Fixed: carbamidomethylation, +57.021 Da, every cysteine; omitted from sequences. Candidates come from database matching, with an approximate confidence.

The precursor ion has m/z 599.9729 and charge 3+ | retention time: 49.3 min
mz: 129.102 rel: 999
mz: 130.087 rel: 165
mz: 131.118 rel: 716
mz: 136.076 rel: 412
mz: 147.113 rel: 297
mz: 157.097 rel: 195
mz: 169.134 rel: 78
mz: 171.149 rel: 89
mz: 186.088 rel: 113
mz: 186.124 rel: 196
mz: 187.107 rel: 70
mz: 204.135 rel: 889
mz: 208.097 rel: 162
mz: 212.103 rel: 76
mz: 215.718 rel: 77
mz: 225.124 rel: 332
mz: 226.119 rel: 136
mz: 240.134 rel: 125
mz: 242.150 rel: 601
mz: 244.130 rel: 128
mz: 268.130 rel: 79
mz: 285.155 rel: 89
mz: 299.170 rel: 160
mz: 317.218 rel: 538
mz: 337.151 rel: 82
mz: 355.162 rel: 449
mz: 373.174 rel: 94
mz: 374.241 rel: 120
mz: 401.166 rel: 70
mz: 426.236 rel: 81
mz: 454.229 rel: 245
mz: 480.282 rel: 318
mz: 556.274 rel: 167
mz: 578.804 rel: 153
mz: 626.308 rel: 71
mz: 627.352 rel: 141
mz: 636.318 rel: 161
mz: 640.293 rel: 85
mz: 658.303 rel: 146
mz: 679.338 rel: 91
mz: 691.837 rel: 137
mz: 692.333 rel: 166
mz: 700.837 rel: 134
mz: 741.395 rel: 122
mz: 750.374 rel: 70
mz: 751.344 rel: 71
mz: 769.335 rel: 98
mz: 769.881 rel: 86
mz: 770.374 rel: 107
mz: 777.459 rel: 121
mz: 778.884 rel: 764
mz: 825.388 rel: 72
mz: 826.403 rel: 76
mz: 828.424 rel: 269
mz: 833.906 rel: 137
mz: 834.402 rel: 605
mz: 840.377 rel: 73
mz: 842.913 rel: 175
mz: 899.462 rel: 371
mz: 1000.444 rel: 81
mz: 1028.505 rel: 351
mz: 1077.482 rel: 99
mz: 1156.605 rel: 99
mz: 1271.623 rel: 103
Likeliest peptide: IQGVEDKEASNFYLGK - 99%
Modifications: none | Calculated mass: 1796.8945 Da | Precursor error: +1.3 ppm | Explained intensity: 73% | Bonds covered: 14 of 15 | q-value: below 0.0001 | Species: Ectocarpus siliculosus | Order not fixed by the main ion series: E8-A9
Ions assigned: {"y1-H2O": 129.102, "y1-NH3": 130.087, "imm Y": 136.076, "y1": 147.113, "internal GV": 157.097, "internal QG": 186.088, "y2-H2O": 186.124, "y2-NH3": 187.107, "y2": 204.135, "b2-NH3": 225.124, "b2": 242.150, "internal DK": 244.130, "internal QGV": 285.155, "b3": 299.170, "y3": 317.218, "internal EDK-H2O": 355.162, "internal EDK": 373.174, "internal GVED": 401.166, "y4": 480.282, "y10++": 578.804, "y5": 627.352, "y11++": 636.318, "y12-H2O++": 691.837, "y12-NH3++": 692.333, "y12++": 700.837, "y6": 741.395, "y13++": 750.374, "y14-H2O++": 769.881, "y14-NH3++": 770.374, "y14++": 778.884, "b15++": 826.403, "y7": 828.424, "y15-H2O++": 833.906, "y15-NH3++": 834.402, "y15++": 842.913, "y9": 1028.505, "y10": 1156.605, "y11": 1271.623}

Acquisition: Source organism: Ectocarpus siliculosus. Conditions of this sample: strain: Ec32; material: histones from isolated nuclei; extract: acid-extracted histones, SDS-PAGE gel band, protease digest. Cleaved with trypsin. Acquisition: HCD on Q Exactive HF-X.